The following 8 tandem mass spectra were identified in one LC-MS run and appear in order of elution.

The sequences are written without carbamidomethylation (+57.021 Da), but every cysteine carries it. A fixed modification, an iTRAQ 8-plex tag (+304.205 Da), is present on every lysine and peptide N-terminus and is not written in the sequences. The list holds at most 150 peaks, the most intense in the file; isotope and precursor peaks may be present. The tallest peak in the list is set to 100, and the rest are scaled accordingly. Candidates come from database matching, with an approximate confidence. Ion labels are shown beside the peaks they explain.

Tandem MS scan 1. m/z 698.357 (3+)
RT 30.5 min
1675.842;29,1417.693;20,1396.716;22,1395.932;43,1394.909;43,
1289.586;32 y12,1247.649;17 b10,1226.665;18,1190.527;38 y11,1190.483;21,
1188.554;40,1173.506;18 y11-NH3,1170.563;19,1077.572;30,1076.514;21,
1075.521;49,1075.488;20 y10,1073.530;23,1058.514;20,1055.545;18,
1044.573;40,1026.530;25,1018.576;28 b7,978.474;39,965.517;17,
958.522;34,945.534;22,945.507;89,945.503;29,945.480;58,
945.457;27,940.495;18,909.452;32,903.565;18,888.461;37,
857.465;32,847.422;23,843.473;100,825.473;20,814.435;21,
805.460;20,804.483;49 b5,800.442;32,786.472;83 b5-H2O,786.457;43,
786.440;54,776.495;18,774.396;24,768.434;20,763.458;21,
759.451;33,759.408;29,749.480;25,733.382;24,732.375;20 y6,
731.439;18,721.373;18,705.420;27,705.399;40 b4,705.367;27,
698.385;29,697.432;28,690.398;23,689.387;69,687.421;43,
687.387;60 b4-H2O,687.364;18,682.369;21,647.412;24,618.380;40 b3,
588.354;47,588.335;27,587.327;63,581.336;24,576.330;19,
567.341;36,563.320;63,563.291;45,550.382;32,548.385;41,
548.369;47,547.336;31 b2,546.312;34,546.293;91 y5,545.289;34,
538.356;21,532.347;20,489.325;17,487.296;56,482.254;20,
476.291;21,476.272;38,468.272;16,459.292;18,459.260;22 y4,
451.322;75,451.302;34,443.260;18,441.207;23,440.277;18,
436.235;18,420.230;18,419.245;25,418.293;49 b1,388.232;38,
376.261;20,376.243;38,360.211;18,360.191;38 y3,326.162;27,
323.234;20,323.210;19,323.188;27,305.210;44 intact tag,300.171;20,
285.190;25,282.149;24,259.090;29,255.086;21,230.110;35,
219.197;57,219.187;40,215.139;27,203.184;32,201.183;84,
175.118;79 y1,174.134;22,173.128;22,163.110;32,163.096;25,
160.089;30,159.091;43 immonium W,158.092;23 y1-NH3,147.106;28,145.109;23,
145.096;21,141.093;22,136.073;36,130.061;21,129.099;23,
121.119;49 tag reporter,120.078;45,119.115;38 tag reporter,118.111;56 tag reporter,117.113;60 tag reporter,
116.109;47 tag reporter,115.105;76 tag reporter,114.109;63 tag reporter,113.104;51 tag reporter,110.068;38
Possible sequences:
- LEASVVDGGDNWSVGQR	high
Mods: only the fixed ones; Formula: C82[13C]7H141N26[15N]O31; Calculated mass: 2092.0492 Da; Residues the ladder does not order: G8-D10, G15-Q16

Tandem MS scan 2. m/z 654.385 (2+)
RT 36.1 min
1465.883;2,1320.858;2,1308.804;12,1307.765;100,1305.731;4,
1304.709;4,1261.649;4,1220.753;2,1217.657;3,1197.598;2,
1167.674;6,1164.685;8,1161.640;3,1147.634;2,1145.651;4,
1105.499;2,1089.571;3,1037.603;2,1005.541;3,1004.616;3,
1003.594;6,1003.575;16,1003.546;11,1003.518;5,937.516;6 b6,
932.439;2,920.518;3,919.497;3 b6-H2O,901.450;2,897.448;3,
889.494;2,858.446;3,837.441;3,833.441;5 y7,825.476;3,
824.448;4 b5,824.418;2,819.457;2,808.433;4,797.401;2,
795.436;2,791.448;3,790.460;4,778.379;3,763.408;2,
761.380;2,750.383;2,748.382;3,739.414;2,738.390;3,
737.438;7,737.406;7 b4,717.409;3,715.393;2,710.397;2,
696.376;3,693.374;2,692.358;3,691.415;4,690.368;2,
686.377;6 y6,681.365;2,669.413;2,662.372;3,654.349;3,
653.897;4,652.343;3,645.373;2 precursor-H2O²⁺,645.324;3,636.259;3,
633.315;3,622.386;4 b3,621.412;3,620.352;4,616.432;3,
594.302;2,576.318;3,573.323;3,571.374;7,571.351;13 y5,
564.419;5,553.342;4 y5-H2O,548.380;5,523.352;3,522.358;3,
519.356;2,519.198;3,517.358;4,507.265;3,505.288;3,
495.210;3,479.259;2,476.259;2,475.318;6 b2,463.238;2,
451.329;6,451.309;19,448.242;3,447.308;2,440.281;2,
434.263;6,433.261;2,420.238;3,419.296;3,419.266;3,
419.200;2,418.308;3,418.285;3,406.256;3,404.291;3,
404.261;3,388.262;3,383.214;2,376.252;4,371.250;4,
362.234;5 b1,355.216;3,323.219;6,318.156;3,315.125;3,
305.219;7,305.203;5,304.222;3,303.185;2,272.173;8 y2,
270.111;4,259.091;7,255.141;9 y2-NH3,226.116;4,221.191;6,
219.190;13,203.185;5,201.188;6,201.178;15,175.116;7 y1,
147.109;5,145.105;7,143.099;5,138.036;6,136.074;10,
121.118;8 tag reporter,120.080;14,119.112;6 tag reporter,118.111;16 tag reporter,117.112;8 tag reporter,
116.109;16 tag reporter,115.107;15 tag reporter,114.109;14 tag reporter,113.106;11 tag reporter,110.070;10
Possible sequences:
- GLFDSIVPR	fairly high
Mods: only the fixed ones; Formula: C53[13C]7H98N15[15N]O16; Calculated mass: 1306.7552 Da; Residues the ladder does not order: none

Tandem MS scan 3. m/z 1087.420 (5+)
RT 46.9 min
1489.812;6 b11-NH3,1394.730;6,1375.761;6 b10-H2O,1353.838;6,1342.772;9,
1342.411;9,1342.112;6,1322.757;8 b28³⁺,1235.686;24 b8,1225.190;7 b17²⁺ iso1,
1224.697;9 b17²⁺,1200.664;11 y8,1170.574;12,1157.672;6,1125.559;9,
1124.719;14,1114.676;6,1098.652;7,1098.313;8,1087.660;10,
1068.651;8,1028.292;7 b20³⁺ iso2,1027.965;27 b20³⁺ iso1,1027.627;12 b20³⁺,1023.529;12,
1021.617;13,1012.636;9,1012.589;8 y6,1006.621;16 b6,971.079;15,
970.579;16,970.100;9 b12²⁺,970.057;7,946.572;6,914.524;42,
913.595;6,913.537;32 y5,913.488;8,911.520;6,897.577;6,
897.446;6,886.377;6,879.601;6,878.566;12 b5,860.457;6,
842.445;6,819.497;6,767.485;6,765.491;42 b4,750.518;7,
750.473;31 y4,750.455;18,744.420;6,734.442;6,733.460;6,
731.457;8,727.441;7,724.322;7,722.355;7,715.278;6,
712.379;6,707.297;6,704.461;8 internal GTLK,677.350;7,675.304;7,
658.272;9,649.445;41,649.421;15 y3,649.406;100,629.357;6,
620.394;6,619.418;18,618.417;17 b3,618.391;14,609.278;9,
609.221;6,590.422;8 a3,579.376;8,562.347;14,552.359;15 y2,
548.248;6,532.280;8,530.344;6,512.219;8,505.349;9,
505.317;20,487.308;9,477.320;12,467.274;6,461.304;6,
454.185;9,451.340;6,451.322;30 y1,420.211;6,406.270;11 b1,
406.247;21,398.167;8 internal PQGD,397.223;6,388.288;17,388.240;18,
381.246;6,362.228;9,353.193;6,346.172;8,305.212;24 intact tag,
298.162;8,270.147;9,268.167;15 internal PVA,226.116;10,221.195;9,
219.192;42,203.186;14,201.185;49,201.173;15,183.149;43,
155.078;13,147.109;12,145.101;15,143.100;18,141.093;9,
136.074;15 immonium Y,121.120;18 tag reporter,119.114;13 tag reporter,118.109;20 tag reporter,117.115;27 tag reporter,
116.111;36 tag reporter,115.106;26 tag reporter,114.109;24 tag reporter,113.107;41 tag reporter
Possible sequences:
- TVLFLQNDGTLKPVAIELSKPNPQGDNYGPISTVYTPTK	fairly high
Mods: only the fixed ones; Formula: C219[13C]28H399N59[15N]4O72; Calculated mass: 5432.0318 Da; Residues the ladder does not order: V2-L3, N7-D8, G9-K12, P13-E17, L18-K20, P21-Y28, G29-I31, S32-T33

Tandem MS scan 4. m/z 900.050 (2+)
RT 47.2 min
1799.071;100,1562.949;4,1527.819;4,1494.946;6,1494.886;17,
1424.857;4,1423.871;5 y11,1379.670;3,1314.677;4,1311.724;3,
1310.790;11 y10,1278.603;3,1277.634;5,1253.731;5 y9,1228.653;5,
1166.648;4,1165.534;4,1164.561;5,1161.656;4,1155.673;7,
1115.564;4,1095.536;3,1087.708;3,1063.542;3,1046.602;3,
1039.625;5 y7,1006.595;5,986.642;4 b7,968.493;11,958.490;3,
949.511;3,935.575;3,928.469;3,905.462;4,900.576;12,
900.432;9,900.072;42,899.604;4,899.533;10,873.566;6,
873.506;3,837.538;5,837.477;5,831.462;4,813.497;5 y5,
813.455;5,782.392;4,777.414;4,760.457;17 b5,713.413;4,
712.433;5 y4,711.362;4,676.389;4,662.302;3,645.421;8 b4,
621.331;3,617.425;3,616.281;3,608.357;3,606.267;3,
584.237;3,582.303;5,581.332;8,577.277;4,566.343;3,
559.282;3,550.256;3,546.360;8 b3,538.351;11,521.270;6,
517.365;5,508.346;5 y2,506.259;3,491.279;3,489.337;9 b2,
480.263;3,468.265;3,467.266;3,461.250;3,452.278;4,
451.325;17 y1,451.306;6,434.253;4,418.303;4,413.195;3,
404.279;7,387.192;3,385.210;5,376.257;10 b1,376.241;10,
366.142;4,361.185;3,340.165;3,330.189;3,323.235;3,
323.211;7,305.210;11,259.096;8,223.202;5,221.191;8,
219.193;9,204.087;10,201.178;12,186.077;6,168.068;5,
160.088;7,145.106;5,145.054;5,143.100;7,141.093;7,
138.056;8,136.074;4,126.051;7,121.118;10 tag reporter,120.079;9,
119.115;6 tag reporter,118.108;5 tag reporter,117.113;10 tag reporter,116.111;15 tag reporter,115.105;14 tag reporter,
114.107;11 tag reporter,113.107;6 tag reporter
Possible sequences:
- ALGVDILTGFGK	fairly high
Mods: only the fixed ones; Formula: C69[13C]14H139N19[15N]2O22; Calculated mass: 1798.0814 Da; Residues the ladder does not order: G9-F10

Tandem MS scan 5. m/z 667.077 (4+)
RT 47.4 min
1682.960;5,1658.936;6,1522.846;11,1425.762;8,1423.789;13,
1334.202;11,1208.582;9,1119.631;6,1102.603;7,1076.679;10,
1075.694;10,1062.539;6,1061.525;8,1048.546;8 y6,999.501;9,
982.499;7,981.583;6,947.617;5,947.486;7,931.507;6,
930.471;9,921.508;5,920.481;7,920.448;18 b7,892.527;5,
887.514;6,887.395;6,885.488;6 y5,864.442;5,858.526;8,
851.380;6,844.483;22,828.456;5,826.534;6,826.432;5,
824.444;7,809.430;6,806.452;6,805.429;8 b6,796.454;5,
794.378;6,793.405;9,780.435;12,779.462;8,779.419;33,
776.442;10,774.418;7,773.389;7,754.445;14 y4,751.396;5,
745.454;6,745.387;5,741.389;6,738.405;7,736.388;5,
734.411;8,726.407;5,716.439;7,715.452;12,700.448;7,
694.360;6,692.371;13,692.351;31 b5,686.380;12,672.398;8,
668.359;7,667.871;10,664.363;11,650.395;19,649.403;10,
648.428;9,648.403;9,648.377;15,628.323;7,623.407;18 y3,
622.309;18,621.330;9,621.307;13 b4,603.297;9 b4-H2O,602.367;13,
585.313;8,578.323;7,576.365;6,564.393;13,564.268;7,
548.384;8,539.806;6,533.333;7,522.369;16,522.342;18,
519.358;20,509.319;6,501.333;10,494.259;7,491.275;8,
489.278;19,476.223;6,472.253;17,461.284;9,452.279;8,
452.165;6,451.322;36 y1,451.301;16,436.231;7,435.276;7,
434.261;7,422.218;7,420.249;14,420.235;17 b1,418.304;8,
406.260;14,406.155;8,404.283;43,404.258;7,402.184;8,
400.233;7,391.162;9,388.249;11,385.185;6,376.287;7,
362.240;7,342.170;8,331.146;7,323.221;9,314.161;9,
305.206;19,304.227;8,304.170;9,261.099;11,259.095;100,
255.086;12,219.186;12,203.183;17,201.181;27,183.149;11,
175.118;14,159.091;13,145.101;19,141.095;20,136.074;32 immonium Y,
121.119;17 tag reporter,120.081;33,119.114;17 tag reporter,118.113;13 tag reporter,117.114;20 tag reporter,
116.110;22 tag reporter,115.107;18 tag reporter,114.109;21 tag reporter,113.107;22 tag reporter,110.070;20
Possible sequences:
- DGSGAIDYEEFEYMMTAK	high
Mods: only the fixed ones; Formula: C103[13C]14H177N25[15N]2O39S2; Calculated mass: 2664.2549 Da; Residues the ladder does not order: G2-G4, Y8-E12, T16-A17

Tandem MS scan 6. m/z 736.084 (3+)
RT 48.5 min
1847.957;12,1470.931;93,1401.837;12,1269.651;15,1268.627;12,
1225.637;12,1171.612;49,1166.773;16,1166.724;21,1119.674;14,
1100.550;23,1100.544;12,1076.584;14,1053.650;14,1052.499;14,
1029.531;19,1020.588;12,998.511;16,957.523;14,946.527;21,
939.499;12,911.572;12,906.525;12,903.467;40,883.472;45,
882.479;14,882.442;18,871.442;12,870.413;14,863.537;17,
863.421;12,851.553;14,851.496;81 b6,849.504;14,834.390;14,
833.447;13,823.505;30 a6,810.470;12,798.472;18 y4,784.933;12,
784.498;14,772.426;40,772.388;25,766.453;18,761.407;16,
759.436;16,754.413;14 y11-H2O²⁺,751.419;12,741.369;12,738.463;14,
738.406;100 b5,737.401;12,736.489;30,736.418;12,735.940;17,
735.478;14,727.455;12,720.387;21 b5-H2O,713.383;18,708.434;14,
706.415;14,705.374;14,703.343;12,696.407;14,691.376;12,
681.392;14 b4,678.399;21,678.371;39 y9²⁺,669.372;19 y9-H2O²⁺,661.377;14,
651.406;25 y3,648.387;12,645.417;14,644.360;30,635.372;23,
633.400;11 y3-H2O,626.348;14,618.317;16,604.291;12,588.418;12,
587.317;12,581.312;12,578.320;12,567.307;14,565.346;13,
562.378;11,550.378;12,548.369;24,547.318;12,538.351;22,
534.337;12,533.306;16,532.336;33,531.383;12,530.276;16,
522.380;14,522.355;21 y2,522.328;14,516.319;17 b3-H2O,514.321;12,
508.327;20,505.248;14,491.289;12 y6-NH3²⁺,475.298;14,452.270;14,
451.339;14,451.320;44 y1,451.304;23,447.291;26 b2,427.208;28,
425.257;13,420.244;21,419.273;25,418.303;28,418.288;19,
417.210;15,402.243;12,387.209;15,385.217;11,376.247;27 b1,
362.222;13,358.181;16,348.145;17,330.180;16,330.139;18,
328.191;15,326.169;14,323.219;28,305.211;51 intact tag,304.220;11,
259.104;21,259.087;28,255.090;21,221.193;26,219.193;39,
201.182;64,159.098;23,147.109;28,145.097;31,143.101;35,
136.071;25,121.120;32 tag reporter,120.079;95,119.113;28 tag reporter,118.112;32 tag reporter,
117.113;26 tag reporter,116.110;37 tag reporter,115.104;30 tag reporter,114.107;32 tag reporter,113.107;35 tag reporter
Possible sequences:
- AASFGIPPYSLFEAK	high
Mods: only the fixed ones; Formula: C91[13C]14H160N22[15N]2O27; Calculated mass: 2205.2295 Da; Residues the ladder does not order: S3-F4, P7-L11

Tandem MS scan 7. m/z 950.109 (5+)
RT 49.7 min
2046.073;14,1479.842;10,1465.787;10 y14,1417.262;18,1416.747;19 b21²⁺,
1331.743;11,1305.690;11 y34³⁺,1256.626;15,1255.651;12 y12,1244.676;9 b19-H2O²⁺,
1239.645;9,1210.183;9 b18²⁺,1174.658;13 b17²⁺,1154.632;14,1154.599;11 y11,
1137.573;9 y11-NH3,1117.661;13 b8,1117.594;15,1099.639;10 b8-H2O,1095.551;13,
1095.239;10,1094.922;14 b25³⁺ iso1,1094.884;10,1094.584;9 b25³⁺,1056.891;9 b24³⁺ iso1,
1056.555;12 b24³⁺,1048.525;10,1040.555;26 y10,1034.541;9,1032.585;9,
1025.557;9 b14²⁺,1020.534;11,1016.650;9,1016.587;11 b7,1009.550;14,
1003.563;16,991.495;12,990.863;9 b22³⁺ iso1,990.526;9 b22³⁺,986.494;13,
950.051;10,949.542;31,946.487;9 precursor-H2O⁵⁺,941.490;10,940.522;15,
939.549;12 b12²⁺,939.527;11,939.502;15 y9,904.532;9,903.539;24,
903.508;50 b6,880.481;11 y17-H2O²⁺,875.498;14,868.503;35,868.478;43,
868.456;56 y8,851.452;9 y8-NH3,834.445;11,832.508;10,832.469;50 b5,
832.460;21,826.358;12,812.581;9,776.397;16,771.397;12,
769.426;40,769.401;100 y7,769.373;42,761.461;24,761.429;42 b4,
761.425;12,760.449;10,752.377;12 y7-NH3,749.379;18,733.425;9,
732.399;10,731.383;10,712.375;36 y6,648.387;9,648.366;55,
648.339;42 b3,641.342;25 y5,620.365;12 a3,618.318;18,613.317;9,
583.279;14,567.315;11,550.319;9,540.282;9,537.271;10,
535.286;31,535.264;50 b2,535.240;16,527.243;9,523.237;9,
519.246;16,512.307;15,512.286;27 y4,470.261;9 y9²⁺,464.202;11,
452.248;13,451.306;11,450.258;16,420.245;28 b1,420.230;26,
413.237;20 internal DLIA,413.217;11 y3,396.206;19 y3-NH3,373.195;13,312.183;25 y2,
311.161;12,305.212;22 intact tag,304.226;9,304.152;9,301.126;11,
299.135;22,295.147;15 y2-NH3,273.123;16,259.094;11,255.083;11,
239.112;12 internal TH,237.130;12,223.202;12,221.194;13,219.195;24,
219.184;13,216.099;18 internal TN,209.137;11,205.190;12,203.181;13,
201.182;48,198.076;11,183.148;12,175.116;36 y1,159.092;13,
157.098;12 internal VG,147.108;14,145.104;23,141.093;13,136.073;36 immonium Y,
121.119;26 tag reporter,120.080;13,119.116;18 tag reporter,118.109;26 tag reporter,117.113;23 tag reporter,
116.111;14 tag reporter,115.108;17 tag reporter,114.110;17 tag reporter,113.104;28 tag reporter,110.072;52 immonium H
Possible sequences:
- DDLIAALTVNDKGDALNASYYHVVNPLTNTAVGAEVTHR	high
Mods: only the fixed ones; Formula: C194[13C]14H333N57[15N]2O67; Calculated mass: 4745.4874 Da; Residues the ladder does not order: V9-K12, G13-D14, A15-N17, S19-Y21, P26-L27

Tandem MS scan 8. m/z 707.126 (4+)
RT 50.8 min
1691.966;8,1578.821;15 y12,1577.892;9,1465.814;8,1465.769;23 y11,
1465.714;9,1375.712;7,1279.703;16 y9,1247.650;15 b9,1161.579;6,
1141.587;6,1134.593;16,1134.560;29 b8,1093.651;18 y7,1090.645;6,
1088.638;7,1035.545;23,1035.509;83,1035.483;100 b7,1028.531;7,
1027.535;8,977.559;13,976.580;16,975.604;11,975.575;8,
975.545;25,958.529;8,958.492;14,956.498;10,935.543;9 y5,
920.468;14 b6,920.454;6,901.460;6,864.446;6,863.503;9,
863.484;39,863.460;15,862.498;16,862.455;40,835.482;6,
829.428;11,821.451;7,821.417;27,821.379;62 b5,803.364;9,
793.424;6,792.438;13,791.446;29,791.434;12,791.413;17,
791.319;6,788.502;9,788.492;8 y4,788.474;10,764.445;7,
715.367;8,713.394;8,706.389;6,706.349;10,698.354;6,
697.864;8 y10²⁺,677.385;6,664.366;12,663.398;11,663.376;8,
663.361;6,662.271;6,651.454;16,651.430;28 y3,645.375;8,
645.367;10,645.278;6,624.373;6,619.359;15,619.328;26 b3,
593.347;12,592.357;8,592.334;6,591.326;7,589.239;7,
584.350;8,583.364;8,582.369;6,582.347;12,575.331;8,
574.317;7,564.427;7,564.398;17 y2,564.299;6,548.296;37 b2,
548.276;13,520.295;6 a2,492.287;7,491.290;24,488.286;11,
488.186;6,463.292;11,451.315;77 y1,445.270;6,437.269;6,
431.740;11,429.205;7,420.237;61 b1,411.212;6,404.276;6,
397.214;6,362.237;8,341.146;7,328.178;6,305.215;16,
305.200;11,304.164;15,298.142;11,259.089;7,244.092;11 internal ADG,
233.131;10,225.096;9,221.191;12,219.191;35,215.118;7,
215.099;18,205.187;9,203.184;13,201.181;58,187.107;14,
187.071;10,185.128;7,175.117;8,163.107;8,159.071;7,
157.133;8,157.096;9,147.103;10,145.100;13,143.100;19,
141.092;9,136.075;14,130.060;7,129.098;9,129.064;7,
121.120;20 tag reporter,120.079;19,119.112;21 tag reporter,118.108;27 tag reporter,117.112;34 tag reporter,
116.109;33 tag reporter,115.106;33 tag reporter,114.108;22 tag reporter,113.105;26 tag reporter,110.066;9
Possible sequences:
- DQASDVDVLLADADGTFHSIK	high
Mods: only the fixed ones; Formula: C109[13C]14H197N31[15N]2O42; Calculated mass: 2824.4704 Da; Residues the ladder does not order: S4-D5, A13-D14, G15-T16
Probably mixed in: WTAQALLAGADMMK/3 at m/z 705.72, with 592.334 b2, 663.376 b3, 713.394 y3, 791.434 b4, 1088.638 b7

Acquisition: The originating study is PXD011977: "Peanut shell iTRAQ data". Organism: Arachis hypogaea. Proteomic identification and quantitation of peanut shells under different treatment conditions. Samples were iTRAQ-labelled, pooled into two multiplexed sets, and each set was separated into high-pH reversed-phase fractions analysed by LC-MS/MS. The sample: run type: fraction series; material: shell; extract: high-pH reversed-phase peptide fraction; itraq channels: mixed treatment conditions. enzyme=trypsin. The mass spectrometer used for acquisition was TripleTOF 5600.